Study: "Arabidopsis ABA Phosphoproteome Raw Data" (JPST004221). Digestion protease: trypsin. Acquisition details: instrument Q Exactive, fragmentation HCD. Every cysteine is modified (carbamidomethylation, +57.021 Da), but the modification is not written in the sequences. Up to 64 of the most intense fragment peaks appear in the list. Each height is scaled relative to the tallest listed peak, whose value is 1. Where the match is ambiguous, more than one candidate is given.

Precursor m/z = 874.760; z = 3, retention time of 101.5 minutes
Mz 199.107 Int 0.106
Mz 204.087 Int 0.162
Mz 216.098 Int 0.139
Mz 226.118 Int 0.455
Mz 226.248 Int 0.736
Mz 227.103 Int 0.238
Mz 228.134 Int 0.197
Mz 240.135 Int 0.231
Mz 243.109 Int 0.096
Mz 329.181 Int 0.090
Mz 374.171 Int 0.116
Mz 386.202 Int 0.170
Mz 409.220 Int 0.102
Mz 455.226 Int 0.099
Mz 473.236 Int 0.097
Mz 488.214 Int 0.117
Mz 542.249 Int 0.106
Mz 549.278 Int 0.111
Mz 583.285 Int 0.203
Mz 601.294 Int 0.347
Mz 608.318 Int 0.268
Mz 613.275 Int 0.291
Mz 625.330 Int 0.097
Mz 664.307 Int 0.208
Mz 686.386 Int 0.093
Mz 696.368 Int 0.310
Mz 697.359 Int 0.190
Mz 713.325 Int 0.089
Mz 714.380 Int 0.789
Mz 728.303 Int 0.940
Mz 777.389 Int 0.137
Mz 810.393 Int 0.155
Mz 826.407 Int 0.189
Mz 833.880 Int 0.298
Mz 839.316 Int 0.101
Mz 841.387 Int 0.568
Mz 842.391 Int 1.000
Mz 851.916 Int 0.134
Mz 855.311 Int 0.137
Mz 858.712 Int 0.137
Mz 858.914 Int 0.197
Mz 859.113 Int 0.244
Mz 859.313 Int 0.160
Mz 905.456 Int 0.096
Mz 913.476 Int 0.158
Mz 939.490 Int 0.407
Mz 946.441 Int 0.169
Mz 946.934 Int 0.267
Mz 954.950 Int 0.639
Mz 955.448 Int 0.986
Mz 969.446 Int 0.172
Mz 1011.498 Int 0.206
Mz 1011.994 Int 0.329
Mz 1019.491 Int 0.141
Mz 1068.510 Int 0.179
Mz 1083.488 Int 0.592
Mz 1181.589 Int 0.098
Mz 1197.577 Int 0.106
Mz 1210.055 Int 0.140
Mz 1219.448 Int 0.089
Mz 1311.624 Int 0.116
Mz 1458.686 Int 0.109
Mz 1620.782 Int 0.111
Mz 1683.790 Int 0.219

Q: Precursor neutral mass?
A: Applying (m/z − 1.00728) × 3 yields 2621.258 Da.

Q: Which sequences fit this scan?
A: ASVQSQLPQPEFNLNQLN(deam)GM(ox)FSR 0.99

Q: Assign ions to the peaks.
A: y14(2+) = 842.391, y16(2+) isotope = 955.448, y6 = 728.303, b7 = 714.380, y16(2+) = 954.950, y9 = 1083.488, y7 = 841.387, int PQ = 226.118, b9 = 939.490, b6 = 601.294, y17(2+) isotope = 1011.994, b7-H2O = 696.368, y14-NH3(2+) = 833.880, y5 = 613.275, int PE = 227.103, b3-H2O = 240.135, y14 = 1683.790, y6-CH4SO = 664.307, y17(2+) = 1011.498, b6-H2O = 583.285, int VQ = 228.134, y8 = 969.446, b4 = 386.202, y16-NH3(2+) = 946.441, y14-CH4SO(2+) = 810.393, y9-CH4SO = 1019.491, int QS = 216.098, y7-CH4SO = 777.389, int PEFN = 488.214, int PEF = 374.171, y5-CH4SO = 549.278, y9(2+) = 542.249, int PE-CO = 199.107, y3 = 409.220, b5-H2O = 455.226, b5 = 473.236, int NQ = 243.109, a7 = 686.386, int SQL = 329.181, int PQPEFN = 713.325

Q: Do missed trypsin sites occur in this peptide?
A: None were missed.

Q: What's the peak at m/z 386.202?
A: It is b4 at m/z 386.202: the first 4 residues (ASVQ), charge 1+.

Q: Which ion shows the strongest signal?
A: m/z 842.391, ion y14(2+), the last 14 residues (PEFNLNQLNGMFSR), charge 2+.